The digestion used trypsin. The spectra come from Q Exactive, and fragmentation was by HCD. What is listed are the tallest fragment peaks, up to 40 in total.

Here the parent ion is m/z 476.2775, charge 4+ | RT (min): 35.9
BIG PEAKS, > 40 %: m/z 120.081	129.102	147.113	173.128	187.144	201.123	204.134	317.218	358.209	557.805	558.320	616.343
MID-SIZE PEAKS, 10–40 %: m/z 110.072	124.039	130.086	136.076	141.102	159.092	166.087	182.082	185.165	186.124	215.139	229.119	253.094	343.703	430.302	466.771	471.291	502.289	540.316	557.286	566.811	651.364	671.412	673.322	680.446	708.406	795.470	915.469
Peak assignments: 110.072 -> Imm-H | 129.102 -> y1-H2O | 130.086 -> y1-NH3 | 147.113 -> y1 | 173.128 -> internal IS-CO | 186.124 -> b2 | 201.123 -> internal IS | 204.134 -> y2 | 229.119 -> internal VE | 253.094 -> internal HD | 317.218 -> y3 | 358.209 -> b4 | 430.302 -> y4 | 466.771 -> y8^2 | 471.291 -> b5 | 502.289 -> y9^2 | 540.316 -> b6-H2O | 557.805 -> y10-H2O^2 | 558.320 -> b6 | 566.811 -> y10^2 | 616.343 -> y11^2 | 671.412 -> b7 | 680.446 -> y6 | 795.470 -> y7
Top candidate: KGTAISLVEAHDHLLLGK [confident]
Modifications: none
Chemical formula: C85H144N24O25
Theoretical neutral mass: 1901.0734 Da
Precursor mass error: +3.9 ppm
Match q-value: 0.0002
Order not fixed by the main ion series: K1-G2, T3-A4, H13-L14